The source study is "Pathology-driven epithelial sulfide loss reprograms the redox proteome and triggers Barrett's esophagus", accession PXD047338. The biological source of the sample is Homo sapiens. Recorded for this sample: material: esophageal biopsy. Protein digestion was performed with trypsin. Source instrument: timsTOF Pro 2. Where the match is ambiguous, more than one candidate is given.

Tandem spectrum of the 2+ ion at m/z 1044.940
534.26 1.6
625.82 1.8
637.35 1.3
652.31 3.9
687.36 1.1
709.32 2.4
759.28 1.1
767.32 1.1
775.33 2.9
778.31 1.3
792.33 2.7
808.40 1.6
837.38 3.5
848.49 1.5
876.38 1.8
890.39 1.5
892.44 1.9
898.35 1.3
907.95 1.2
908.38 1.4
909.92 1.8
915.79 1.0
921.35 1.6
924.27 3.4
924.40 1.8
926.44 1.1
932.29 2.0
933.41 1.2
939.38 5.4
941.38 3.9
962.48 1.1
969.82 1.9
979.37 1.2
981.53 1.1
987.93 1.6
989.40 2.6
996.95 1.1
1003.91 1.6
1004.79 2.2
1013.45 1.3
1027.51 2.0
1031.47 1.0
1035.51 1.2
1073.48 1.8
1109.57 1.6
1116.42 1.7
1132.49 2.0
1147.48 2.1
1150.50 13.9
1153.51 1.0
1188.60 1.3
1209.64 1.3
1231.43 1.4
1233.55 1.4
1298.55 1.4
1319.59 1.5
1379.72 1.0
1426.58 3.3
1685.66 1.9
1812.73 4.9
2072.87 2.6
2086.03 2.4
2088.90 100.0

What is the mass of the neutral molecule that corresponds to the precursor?
With 1.00728 as the proton mass, (m/z − 1.00728) × 2 = 2087.865 Da.

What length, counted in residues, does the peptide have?
Its length is 18 residues.

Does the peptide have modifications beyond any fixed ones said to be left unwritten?
Yes: oxidation on M7.

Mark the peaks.
1150.50 (y(11)), 939.38 (b(7)), 1812.73 (y(16)), 652.31 (y(5)), 837.38 (y(8)), 1426.58 (y(13)), 775.33 (b(6)-NH3), 792.33 (b(6)), 709.32 (y(6)), 1132.49 (y(11)-H2O), 924.40 (y(9)), 534.26 (b(4)), 921.35 (b(7)-H2O), 898.35 (y(16)-NH3^2), 778.31 (y(14)^2), 979.37 (y(17)-H2O^2)

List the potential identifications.
IYQEEEM(ox)PESGAGSEFNR (prob. 99%)

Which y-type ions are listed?
y5, y6, y8, y9, y11, y13, y14 and y16.

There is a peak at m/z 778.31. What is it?
That peak, m/z 778.31, is y(14)^2: the last 14 residues (EEMPESGAGSEFNR), charge 2+.